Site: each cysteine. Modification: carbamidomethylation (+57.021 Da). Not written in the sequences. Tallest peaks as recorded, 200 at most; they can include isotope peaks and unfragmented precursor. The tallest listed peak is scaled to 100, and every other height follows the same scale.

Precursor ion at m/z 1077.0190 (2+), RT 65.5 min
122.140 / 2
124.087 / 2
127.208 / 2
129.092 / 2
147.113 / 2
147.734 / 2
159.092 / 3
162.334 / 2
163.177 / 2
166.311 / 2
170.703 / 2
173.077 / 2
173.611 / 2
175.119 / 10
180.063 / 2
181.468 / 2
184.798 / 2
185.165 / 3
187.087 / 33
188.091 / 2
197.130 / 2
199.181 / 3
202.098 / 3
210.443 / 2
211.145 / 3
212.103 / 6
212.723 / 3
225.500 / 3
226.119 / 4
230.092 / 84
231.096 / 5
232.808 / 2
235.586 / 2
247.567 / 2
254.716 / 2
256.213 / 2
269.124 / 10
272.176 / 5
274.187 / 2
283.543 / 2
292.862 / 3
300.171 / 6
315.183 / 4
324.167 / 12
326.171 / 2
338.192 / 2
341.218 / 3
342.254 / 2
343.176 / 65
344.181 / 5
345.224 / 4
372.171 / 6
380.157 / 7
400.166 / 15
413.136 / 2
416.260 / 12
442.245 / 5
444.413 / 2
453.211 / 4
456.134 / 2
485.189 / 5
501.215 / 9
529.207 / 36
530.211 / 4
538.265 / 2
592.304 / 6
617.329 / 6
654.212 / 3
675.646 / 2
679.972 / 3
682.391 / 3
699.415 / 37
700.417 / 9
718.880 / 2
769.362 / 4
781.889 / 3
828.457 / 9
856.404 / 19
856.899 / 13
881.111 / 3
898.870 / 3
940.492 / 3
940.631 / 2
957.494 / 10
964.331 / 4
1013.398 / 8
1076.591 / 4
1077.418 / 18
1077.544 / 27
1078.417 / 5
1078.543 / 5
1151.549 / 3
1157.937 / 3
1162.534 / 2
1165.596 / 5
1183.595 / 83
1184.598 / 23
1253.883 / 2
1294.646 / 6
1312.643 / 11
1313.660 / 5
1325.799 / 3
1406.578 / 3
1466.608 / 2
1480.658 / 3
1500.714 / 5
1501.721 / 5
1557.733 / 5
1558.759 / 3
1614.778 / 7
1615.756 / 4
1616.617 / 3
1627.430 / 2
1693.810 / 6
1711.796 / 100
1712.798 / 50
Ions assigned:
175.119	y1+
274.187	y2+
345.224	y3+
416.260	y4+
699.415	y7+
828.457	y8+
957.494	y9+
1183.595	y11+
592.304	y11++
1312.643	y12+
1500.714	y14+
1557.733	y15+
1711.796	y17+
856.404	y17++
230.092	b1+
343.176	b2+
442.245	b3+
682.391	y7-NH3+
1165.596	y11-H2O+
202.098	a1+
315.183	a2+
197.130	int. VP
212.103	int. PGG
269.124	int. PGGG
341.218	int. VAAV
400.166	int. PGGGM
485.189	int. EPEE
529.207	int. PGGGME
159.092	imm. W
231.096	b1+ iso1
344.181	b2+ iso1
530.211	int. PGGGME iso1
700.417	y7+ iso1
856.899	y17++ iso1
1184.598	y11+ iso1
1501.721	y14+ iso1
1712.798	y17+ iso1
Peptide: [+43.0058]-WIVPGGGMEPEEEPSVAAVR 99%
PTMs: carbamylation on the N-terminus | Calculated mass: 2152.0259 Da | Error: -1.1 ppm | Precursor neutral mass: 2152.023 Da | Residues whose order the peaks leave open: P4-G5, G7-M8, P10-E11, P14-V16

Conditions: This sample is of Homo sapiens origin. Sample conditions: clinical group: histologically normal; time: adult; material: monocytes; extract: basic reversed-phase peptide fractionation; method: basic reversed-phase fractionation, LTQ Orbitrap Elite; fraction: 10. Proteins were subjected to digestion with trypsin. Ions fragmented via HCD.